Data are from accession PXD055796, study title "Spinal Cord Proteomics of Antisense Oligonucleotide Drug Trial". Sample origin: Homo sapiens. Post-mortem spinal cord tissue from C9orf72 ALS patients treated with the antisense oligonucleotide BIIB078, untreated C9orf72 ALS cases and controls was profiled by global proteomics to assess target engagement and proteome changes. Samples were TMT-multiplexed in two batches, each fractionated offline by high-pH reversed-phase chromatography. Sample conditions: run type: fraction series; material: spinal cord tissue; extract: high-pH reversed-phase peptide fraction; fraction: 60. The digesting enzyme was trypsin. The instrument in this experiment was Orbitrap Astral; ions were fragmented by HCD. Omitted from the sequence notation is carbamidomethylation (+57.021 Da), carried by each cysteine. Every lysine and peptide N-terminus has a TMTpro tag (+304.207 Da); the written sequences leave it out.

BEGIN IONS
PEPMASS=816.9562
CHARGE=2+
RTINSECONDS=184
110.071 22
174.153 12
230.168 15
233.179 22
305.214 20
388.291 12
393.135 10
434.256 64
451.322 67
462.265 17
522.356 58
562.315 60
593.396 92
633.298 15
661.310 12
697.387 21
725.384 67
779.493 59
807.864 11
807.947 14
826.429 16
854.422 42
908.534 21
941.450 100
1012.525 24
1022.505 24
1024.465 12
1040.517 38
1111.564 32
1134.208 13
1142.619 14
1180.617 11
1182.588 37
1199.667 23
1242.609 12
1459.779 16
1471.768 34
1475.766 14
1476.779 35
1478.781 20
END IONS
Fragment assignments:
mz,ion
305.214,intact tag
434.256,b1
451.322,y1
522.356,y2
562.315,b2
593.396,y3
697.387,a3
725.384,b3
779.493,y5
807.947,prec-H2O²⁺
826.429,a4
854.422,b4
908.534,y6
941.450,b5
1012.525,a6
1022.505,b6-H2O
1040.517,b6
1111.564,b7
1182.588,b8
1199.667,y8
Leading candidate: Q[+0.9840]QYESVAAK [0.99]
Formula: C60[13C]14H119N13[15N]4O23
Monoisotopic mass: 1631.9016 Da
Mass error: -2.3 ppm
Cleavages seen: 8 of 8
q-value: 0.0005
Source protein: Vimentin (VIM, P08670)
Position in protein: 274-282
Residues the ladder does not order: none